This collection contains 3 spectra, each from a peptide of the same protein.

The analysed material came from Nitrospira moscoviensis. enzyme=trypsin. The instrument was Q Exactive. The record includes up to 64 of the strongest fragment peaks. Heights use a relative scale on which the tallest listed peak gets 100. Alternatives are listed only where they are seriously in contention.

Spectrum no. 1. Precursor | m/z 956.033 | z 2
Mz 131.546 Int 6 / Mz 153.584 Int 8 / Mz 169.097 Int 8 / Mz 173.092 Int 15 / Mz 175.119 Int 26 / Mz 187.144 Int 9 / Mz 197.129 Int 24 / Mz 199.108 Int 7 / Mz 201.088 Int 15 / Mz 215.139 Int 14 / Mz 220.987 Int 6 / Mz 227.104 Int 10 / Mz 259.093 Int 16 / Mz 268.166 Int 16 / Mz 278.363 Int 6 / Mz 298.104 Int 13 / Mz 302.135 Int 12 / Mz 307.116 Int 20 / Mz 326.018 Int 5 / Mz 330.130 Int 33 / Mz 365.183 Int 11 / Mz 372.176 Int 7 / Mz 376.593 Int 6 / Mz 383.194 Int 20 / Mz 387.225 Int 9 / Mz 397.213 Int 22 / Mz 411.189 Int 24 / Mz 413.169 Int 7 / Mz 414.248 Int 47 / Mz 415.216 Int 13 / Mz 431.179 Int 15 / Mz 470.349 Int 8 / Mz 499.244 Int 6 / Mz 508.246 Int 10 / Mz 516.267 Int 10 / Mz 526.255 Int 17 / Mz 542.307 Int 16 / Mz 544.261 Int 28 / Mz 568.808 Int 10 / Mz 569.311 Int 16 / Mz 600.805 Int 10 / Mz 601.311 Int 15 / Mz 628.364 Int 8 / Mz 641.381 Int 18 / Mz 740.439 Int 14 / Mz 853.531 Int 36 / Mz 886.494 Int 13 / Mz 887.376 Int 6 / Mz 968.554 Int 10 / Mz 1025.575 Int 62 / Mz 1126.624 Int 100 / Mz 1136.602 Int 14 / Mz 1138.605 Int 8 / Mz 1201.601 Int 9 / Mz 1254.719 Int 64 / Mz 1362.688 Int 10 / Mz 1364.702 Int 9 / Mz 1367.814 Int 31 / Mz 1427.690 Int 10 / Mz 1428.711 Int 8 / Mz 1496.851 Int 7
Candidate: LTAEEIKTGDIVVQPAAR
Conf.: almost certain, 99%
Other contenders: none
Fragment ions: 169.097 int PA | 173.092 int TA | 175.119 y1+ | 187.144 a2+ | 197.129 b2-H2O+ | 201.088 int AE | 215.139 b2+ | 259.093 int EE | 268.166 b3-H2O+ | 302.135 int TAE | 330.130 int AEE | 372.176 int EEI | 387.225 a4+ | 397.213 b4-H2O+ | 414.248 y4+ | 415.216 b4+ | 431.179 int TAEE | 516.267 a5+ | 526.255 b5-H2O+ | 542.307 y5+ | 544.261 b5+ | 641.381 y6+ | 740.439 y7+ | 853.531 y8+ | 886.494 b8+ | 968.554 y9+ | 1025.575 y10+ | 1126.624 y11+ | 1254.719 y12+ | 1367.814 y13+ | 1496.851 y14+

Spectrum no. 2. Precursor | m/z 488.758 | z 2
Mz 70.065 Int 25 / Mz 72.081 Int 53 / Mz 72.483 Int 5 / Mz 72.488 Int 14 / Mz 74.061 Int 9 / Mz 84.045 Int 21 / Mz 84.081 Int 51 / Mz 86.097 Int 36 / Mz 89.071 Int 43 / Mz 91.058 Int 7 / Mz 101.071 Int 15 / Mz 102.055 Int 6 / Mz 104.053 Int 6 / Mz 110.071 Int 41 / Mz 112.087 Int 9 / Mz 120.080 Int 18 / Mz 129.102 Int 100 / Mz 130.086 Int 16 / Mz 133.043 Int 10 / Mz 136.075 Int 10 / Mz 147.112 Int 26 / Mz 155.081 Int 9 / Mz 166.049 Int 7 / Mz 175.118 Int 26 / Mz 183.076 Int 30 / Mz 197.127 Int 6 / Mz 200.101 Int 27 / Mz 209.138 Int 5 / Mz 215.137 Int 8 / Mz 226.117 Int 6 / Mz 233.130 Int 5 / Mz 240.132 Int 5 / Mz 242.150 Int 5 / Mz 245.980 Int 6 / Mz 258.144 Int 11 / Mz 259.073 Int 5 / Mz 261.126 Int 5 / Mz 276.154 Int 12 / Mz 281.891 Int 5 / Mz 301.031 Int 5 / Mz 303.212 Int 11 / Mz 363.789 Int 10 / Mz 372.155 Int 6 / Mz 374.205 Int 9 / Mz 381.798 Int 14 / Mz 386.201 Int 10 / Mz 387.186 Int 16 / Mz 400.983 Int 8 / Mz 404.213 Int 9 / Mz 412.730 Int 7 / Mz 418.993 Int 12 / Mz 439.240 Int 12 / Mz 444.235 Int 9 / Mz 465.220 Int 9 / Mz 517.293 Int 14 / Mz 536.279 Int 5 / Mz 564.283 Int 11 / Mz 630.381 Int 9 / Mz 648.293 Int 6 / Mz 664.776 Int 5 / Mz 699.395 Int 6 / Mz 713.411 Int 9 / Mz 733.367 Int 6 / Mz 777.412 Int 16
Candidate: AQM(ox)LLQEK
Conf.: almost certain, 99%
Other contenders: none
Fragment ions: 84.045 E-H2O immonium | 84.081 K-NH3 immonium | 86.097 L/I immonium | 101.071 Q immonium | 102.055 E immonium | 104.053 M immonium | 129.102 y1-H2O+ | 130.086 y1-NH3+ | 147.112 y1+ | 183.076 b2-NH3+ | 200.101 b2+ | 258.144 y2-H2O+ | 276.154 y2+ | 386.201 y3-H2O+ | 387.186 y3-NH3+ | 404.213 y3+ | 444.235 y7-H2O++ | 517.293 y4+ | 630.381 y5+ | 713.411 y6-CH4SO+ | 777.412 y6+

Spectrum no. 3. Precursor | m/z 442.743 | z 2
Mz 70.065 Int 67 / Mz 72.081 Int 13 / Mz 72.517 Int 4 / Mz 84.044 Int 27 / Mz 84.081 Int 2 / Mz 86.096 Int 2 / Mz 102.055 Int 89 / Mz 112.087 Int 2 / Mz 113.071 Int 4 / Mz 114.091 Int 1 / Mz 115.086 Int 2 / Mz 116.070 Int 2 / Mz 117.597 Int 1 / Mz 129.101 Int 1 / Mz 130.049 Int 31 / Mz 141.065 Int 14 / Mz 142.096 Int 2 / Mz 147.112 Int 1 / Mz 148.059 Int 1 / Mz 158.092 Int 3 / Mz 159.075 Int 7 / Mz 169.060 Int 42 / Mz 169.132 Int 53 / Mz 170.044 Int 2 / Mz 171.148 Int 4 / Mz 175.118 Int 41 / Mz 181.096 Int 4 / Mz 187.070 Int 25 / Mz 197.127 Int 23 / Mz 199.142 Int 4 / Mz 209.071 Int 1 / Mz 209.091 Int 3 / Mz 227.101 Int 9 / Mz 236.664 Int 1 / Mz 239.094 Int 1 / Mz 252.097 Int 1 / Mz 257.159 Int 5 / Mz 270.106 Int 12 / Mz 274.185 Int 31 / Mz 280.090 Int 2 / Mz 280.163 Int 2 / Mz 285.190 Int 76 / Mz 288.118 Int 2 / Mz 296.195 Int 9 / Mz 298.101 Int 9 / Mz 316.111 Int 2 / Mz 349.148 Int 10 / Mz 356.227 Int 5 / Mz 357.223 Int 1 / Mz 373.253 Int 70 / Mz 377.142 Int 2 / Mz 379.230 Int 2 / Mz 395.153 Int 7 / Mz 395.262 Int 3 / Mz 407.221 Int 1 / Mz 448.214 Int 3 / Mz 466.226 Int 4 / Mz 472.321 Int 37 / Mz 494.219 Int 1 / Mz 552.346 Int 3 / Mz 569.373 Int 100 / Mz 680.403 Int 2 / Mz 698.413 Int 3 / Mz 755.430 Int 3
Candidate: EGEPVVVR
Conf.: almost certain, 99%
Other contenders: none
Fragment ions: 70.065 P immonium | 72.081 V immonium | 84.044 E-H2O immonium | 102.055 a1+ | 112.087 R-NH3 immonium | 158.092 y1-NH3+ | 159.075 a2+ | 169.060 b2-H2O+ | 169.132 int PV-CO | 171.148 int VV-CO | 175.118 y1+ | 187.070 b2+ | 197.127 int PV | 199.142 int VV | 209.091 int EP-H2O | 227.101 int EP | 236.664 y4++ | 257.159 y2-NH3+ | 274.185 y2+ | 285.190 y5++ | 288.118 a3+ | 296.195 int PVV | 298.101 b3-H2O+ | 316.111 b3+ | 356.227 y3-NH3+ | 373.253 y3+ | 395.153 b4-H2O+ | 395.262 int PVVV | 472.321 y4+ | 494.219 b5-H2O+ | 552.346 y5-NH3+ | 569.373 y5+ | 680.403 y6-H2O+ | 698.413 y6+ | 755.430 y7+

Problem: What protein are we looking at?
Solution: Putative Heavy metal efflux system, membrane fusion protein (NITMOv2_2615, A0A0K2GDK0).

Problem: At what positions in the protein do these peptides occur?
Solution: LTAEEIKTGDIVVQPAAR (90-107), AQMLLQEK (187-194), EGEPVVVR (421-428).

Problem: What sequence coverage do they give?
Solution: 8% of the sequence (34 out of 442 residues).